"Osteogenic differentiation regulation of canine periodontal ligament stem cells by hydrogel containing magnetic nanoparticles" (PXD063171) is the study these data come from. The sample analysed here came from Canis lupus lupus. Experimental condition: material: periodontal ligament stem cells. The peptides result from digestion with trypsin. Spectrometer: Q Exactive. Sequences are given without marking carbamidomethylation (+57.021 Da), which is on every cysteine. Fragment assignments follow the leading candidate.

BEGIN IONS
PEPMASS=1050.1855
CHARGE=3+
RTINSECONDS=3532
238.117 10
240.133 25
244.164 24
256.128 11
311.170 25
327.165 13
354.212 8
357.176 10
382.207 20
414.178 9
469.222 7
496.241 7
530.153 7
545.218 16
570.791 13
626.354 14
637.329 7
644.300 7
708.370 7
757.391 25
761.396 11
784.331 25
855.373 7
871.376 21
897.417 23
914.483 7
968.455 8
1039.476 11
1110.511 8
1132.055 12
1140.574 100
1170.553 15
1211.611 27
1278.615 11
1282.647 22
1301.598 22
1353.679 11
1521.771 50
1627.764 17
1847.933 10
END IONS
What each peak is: {"244.16": "y2 +PK", "914.48": "y8", "1140.57": "y10 +PE", "570.79": "y10^2+", "1211.61": "y11 +A", "1282.65": "y12 +A", "1353.68": "y13 +A", "1521.77": "y15 +PA", "761.40": "y15^2+", "1847.93": "y19", "357.18": "b3 +IQD", "626.35": "b6 +VGL", "757.39": "b7 +M", "1170.55": "b12", "1301.60": "b13 +M", "1627.76": "b17", "496.24": "b5-17", "968.46": "b9-17", "238.12": "internal PSA-18", "240.13": "internal AAP", "256.13": "internal PSA", "311.17": "internal AAPA", "327.17": "internal PSAA", "382.21": "internal PAAAA", "414.18": "internal PMGGA", "545.22": "internal PMGGAM"}
Peptide: IQDVGLMPMGGAMPSAAPAAAAPEAVEEEIPK, 0.90
Theoretical neutral mass: 3147.5290 Da
Intensity explained: 76%
From protein: Large ribosomal subunit protein bL12m (MRPL12, A0A8C0PKY3)
Residues: 92-123
Taxon: Canis lupus
Precursor neutral mass: 3147.535 Da